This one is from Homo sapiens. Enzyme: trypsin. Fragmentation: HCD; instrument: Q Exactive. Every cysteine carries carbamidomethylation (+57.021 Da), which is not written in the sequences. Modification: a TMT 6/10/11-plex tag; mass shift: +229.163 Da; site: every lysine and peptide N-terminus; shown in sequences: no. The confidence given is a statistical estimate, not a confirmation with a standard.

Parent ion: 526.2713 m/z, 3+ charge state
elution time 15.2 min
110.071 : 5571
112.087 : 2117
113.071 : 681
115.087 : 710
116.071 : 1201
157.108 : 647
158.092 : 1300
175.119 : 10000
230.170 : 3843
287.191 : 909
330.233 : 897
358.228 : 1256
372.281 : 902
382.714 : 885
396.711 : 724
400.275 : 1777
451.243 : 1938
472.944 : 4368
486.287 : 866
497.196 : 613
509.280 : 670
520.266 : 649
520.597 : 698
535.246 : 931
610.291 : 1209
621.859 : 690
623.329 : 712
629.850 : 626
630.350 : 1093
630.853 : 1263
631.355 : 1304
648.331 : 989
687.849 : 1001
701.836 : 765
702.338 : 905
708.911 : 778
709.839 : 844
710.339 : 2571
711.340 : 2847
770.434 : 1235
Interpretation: none found